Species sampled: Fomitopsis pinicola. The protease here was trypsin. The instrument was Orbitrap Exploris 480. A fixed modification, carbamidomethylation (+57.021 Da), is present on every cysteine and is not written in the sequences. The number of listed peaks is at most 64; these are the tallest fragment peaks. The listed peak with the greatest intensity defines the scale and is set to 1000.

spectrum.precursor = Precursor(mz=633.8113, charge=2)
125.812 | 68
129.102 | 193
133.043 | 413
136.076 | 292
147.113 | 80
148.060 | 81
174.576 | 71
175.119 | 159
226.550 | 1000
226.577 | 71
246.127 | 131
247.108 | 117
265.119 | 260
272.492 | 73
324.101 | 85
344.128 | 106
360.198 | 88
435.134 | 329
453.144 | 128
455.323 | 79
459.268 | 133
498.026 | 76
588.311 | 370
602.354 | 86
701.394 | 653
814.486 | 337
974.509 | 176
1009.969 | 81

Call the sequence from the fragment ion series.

From precursor m/z 633.8113 and charge 2+, the neutral mass comes to 1265.608 Da.

y series from the C-terminal end, starting value H2O + H+ (19.018):
y1 175.119: +156.101 = R
y3 360.198: +185.079 = maybe A + N, or G + Q; order not shown
y4 459.268: +99.070 = V
y5 588.311: +129.043 = E
y6 701.394: +113.083 = L/I
y7 814.486: +113.092 = L/I
y8 974.509: +160.023 = C(+57.02)
Going from the last y ion to the whole peptide (MH+): 292.11 = maybe E + Y; order not shown

Together the steps give {292.11}CLLEV{185.079}R, with each open stretch written as its mass. Any L could be I.

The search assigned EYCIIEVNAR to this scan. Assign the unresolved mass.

- EY: calculated 292.106, observed 292.11
- NA: calculated 185.080, observed 185.079
Its calculated mass is 1265.607 Da, and the precursor gives 1265.608.

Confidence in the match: high, 99%
Fragment ions:
175.119 y(1)
360.198 y(3)
459.268 y(4)
588.311 y(5)
701.394 y(6)
814.486 y(7)
974.509 y(8)
453.144 b(3)
435.134 b(3)-18
265.119 a(2)
324.101 internal-YC
133.043 Imm-C(cam)
136.076 Imm-Y